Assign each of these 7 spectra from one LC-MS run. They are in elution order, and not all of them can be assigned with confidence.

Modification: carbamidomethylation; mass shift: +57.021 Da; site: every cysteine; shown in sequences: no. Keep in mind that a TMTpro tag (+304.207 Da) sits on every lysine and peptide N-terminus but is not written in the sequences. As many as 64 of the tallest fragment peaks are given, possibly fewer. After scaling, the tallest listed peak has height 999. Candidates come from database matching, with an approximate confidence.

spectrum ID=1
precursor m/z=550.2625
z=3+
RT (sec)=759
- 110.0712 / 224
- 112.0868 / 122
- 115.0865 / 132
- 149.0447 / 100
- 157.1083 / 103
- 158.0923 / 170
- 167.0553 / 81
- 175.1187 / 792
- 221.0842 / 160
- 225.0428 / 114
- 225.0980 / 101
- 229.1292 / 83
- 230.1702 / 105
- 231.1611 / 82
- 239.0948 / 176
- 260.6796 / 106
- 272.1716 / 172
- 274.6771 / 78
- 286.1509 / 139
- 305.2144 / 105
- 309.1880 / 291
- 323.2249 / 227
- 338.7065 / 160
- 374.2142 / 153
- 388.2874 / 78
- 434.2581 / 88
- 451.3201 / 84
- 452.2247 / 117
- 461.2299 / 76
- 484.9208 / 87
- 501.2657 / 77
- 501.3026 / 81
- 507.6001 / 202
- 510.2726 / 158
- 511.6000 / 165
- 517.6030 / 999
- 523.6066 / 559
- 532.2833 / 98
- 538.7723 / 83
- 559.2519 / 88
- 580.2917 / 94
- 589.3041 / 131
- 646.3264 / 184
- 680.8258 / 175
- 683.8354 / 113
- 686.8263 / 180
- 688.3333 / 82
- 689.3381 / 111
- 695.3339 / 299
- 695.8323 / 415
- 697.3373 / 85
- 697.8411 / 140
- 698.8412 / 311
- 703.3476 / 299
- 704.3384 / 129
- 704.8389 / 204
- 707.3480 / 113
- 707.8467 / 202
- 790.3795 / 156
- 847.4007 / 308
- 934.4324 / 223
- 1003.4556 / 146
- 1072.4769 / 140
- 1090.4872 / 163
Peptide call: RSS[Phospho]SGSGGGGTAGAR
Reliability: 0.95
Runners-up: none in contention
Fragment ions:
112.09,immonium R-17
157.11,y1-18
158.09,y1-17
175.12,y1
229.13,y2-17
231.16,b1(2+)
274.68,b2(2+)
286.15,y3-17
305.21,whole tag
309.19,b3-98(2+)
374.21,y4
517.60,parent-98(3+)
532.28,y6
538.77,b10-98(2+)
559.25,b9(2+)
589.30,y7
646.33,y8
697.34,b3-18
703.35,y9
790.38,y10
847.40,y11
934.43,y12
1003.46,b7
1090.49,y14-98

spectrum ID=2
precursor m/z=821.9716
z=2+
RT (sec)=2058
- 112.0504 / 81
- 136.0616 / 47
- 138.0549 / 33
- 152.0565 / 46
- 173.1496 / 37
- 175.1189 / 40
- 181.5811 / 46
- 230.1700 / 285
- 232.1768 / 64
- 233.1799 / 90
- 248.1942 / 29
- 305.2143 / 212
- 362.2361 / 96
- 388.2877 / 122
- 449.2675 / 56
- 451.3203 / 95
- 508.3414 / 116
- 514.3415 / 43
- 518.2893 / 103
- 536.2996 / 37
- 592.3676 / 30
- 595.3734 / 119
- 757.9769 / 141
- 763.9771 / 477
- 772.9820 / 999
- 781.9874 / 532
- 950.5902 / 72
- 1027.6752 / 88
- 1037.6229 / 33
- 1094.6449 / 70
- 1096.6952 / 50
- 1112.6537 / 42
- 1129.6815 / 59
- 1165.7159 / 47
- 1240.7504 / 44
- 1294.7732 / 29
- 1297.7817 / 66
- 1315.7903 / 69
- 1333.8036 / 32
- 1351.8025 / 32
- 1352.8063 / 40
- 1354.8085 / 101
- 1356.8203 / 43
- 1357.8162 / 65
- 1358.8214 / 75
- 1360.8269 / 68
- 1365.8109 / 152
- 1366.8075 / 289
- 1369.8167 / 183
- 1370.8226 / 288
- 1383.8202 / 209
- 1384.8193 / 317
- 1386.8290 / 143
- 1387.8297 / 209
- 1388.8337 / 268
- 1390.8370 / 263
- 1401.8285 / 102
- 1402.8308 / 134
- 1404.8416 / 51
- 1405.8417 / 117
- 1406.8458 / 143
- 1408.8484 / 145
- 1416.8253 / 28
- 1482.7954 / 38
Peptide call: GSS[Phospho]KSGK
Reliability: 0.99
Runners-up: none in contention
Fragment ions:
305.21,whole tag
362.24,b1
449.27,b2
451.32,y1
508.34,y2
514.34,y4(2+)
518.29,b3-98
592.37,y6-98(2+)
595.37,y3
772.98,parent-98(2+)
950.59,b4-98
1027.68,y4
1037.62,b5-98
1094.64,b6-98
1096.70,y5-98

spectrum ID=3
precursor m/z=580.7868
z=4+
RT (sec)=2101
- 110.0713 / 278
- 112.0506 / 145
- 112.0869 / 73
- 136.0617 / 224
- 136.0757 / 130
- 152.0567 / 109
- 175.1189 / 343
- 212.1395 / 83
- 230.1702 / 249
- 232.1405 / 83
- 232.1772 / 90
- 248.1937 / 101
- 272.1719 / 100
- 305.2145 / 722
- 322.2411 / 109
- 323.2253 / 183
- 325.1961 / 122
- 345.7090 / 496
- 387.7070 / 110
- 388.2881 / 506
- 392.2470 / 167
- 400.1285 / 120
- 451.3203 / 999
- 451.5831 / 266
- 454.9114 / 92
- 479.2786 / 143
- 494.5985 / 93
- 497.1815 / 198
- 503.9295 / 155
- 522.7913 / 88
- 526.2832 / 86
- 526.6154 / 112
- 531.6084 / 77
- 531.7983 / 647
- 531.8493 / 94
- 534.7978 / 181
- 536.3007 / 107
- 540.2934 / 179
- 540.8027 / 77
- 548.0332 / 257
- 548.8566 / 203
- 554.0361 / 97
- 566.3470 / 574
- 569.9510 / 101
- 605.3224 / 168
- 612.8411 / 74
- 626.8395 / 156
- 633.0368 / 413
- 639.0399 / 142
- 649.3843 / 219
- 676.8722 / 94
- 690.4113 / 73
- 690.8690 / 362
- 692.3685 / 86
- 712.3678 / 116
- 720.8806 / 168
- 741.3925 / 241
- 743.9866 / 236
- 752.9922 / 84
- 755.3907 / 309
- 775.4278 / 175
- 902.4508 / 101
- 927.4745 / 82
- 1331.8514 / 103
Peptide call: SSGS[Phospho]LGHRPSQEM[Oxidation]DK
Reliability: 0.98
Runners-up: none in contention
Fragment ions:
110.07,immonium H
112.09,immonium R-17
305.21,whole tag
392.25,b1
451.32,y1
479.28,b2
534.80,b8-98(2+)
536.30,b3
566.35,y2
605.32,b4-98
626.84,b10-98(2+)
649.38,y3-64
690.87,b11-98(2+)
755.39,b12-98(2+)
775.43,b6-98

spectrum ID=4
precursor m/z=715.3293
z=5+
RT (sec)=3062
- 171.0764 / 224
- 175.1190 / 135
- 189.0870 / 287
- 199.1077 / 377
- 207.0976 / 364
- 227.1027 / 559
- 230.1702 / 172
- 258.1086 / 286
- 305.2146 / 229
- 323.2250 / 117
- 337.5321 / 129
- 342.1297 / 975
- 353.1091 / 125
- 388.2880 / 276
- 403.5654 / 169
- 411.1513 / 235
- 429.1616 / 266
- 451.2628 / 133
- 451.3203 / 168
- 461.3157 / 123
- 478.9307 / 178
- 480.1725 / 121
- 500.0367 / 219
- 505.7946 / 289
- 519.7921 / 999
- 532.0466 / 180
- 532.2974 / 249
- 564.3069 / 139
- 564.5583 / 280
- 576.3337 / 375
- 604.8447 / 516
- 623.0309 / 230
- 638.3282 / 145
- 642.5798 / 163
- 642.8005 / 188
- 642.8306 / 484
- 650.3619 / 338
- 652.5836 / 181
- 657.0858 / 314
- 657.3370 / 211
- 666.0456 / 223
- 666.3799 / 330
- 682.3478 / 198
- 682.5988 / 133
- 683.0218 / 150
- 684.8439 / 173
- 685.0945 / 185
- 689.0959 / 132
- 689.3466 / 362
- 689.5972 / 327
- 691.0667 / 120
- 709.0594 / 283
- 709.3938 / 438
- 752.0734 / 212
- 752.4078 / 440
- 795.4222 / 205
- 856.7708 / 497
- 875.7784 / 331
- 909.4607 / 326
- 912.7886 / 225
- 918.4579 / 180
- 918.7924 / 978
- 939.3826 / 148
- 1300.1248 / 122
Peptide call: RPGTQGHLGPEKEEEESDGEPEDS[Phospho]STS
Reliability: 0.35
Runners-up: RPGTQGHLGPEKEEEES[Phospho]DGEPEDSSTS [0.30]; RPGTQGHLGPEKEEEESDGEPEDSS[Phospho]TS [0.25]
Fragment ions for the leading candidate:
189.09,y2-18
207.10,y2
305.21,whole tag
342.13,internal PED
403.57,b9(3+)
451.26,b6(2+)
461.32,b1
478.93,b11(3+)
519.79,b7(2+)
576.33,b8(2+)
604.84,b9(2+)
623.03,b12(3+)
666.05,b13(3+)
666.38,b13(3+) iso1
709.06,b14(3+)
709.39,b14(3+) iso1
752.07,b15(3+)
752.41,b15(3+) iso1

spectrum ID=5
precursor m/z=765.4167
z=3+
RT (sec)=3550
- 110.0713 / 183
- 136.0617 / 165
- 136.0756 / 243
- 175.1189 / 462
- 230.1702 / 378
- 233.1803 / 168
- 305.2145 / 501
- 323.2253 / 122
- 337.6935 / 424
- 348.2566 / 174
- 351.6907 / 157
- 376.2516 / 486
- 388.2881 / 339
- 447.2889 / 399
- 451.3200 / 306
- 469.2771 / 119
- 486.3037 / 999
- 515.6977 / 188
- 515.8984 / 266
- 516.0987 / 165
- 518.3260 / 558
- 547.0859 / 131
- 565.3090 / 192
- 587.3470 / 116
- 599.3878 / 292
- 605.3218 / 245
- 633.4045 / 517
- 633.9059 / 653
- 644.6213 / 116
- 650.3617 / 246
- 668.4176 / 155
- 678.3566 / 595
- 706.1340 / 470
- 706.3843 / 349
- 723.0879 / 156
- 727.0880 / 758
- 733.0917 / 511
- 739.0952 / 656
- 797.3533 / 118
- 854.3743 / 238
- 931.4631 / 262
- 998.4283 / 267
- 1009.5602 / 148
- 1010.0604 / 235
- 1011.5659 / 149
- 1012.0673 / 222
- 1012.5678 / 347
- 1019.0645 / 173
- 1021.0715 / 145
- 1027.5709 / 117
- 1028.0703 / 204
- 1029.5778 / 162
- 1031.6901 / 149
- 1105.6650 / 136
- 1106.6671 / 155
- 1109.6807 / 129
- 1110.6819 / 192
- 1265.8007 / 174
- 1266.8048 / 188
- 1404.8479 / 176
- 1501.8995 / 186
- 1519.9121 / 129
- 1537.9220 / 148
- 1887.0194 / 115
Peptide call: AAACPSS[Phospho]PHKIPLTR
Reliability: 0.80
Runners-up: AAACPS[Phospho]SPHKIPLTR [0.15]
Fragment ions for the leading candidate:
110.07,immonium H
175.12,y1
305.21,whole tag
348.26,a1
376.25,b1
447.29,b2
469.28,y4-17
486.30,y4
518.33,b3
599.39,y5
633.40,y8(2+)
633.91,y8(2+) iso1
650.36,a4
678.36,b4
931.46,b7-98
1031.69,y6
1265.80,y8
1266.80,y8 iso1

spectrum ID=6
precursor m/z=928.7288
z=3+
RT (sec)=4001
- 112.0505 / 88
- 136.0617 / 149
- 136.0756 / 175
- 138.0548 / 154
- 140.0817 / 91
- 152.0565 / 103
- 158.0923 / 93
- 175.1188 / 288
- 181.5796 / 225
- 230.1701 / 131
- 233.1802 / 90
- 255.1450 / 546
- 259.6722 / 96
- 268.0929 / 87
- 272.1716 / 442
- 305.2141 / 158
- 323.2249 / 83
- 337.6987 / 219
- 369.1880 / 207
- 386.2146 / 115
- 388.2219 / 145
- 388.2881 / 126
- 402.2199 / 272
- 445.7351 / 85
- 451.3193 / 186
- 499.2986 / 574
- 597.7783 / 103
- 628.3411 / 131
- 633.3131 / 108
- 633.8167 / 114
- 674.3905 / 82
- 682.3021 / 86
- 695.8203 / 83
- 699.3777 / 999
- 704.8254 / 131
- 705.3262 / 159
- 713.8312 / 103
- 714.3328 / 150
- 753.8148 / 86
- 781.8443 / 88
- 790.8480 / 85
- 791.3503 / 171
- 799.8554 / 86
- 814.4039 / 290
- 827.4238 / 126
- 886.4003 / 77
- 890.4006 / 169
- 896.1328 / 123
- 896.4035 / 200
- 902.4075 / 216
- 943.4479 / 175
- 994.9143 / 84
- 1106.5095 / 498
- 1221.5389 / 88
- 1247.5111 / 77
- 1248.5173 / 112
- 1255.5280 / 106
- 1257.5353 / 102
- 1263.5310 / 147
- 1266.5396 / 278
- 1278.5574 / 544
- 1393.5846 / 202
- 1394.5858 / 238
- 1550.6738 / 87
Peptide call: GRSS[Phospho]ESSCGVDGDYEDAELNPR
Reliability: 0.75
Runners-up: GRS[Phospho]SESSCGVDGDYEDAELNPR [0.25]
Fragment ions for the leading candidate:
136.08,immonium Y
158.09,y1-17
175.12,y1
255.15,y2-17
259.67,b2(2+)
272.17,y2
305.21,whole tag
337.70,b4-98(2+)
369.19,y3-17
386.21,y3
402.22,b5-98(2+)
445.74,b6-98(2+)
499.30,y4
597.78,b9-98(2+)
628.34,y5
674.39,b4-98
699.38,y6
704.83,b11-98(2+)
705.33,b11-98(2+) iso1
753.81,b11(2+)
790.85,b13-98(2+)
814.40,y7
943.45,y8
1106.51,y9
1221.54,y10
1278.56,y11
1393.58,y12
1394.59,y12 iso1

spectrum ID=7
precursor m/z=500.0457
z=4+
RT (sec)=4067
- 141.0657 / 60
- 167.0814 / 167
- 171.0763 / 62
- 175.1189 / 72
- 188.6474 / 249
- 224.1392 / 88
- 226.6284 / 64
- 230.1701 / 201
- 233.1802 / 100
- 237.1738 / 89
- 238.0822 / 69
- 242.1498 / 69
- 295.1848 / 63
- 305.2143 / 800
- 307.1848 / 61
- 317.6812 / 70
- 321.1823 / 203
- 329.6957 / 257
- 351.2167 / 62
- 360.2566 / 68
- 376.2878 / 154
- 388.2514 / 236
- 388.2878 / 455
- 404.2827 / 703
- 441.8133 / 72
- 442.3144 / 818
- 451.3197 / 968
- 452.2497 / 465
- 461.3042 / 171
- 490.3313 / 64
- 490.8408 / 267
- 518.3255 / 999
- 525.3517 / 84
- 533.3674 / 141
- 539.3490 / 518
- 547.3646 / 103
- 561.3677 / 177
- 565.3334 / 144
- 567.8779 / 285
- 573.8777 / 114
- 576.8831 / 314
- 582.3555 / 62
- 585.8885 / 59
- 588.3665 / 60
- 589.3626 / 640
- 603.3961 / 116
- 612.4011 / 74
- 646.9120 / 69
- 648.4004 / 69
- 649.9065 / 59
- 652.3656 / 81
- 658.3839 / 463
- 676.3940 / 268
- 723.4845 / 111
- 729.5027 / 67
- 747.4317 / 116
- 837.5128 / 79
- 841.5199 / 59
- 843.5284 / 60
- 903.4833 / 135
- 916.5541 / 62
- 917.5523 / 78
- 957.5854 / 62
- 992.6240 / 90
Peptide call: VNASASS[Phospho]LKK
Reliability: 0.95
Runners-up: none in contention
Fragment ions:
305.21,whole tag
376.29,a1
404.28,b1
442.31,y2(2+)
451.32,y1
490.33,a2
518.33,b2
533.37,y4-98(2+)
561.37,a3
576.88,y5-98(2+)
582.36,y4(2+)
589.36,b3
612.40,y6-98(2+)
648.40,a4
658.38,b4-18
676.39,b4
747.43,b5
903.48,b7-98

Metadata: Biological source: Homo sapiens. Conditions of this sample: material: cortical organoids. Protease: trypsin. MS/MS on Orbitrap Fusion Lumos, fragmentation by HCD.